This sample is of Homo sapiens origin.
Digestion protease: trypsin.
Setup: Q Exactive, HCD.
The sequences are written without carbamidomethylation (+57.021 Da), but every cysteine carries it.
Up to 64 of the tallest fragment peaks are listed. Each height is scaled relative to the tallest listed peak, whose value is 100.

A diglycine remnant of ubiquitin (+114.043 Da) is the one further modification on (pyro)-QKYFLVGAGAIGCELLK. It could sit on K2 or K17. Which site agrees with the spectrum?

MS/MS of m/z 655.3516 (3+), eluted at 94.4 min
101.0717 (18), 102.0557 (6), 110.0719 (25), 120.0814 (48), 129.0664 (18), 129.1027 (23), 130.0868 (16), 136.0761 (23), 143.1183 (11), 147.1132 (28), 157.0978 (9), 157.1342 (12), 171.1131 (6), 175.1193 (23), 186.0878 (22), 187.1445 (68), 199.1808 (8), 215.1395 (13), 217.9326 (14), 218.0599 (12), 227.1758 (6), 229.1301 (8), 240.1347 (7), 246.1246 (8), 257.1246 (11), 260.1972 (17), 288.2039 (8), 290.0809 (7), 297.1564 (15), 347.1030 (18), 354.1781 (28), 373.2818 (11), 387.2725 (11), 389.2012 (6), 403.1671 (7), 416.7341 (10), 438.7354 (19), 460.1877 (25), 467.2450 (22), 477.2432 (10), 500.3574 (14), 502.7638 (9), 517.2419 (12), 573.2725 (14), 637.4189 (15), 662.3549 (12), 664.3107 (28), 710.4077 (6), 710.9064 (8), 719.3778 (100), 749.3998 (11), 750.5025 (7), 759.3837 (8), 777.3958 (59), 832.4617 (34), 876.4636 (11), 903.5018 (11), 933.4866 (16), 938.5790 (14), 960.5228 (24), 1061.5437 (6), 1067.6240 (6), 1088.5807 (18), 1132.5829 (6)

Localization to K2 is in line with y3++ at 187.1445, y6+ at 719.3778 and b5+ at 777.3958; localization to K17 is not. The residue carrying it is K2: (pyro)-QK(gg)YFLVGAGAIGCELLK.

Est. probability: 0.99
Peak labels: imm Q = 101.0717, imm E = 102.0557, imm F = 120.0814, int(GA) = 129.0664, y1-H2O+ = 129.1027, y1-NH3+ = 130.0868, imm Y = 136.0761, int(IG-CO) = 143.1183, y1+ = 147.1132, int(VG) = 157.0978, int(IG) = 171.1131, int(GAG) = 186.0878, y3++ = 187.1445, int(LL-CO) = 199.1808, int(GC) = 218.0599, int(LL) = 227.1758, int(GAGA) = 257.1246, y2+ = 260.1972, int(CE) = 290.0809, int(GCE) = 347.1030, b2+ = 354.1781, y3+ = 373.2818, b5++ = 389.2012, int(CEL) = 403.1671, y7++ = 416.7341, b6++ = 438.7354, int(IGCE) = 460.1877, b7++ = 467.2450, b8++ = 502.7638, b3+ = 517.2419, y5+ = 662.3549, b4+ = 664.3107, y6+ = 719.3778, a5+ = 749.3998, b5-H2O+ = 759.3837, b5+ = 777.3958, y7+ = 832.4617, b6+ = 876.4636, y8+ = 903.5018, b7+ = 933.4866, y9+ = 960.5228, b9+ = 1061.5437, y11+ = 1088.5807, b10+ = 1132.5829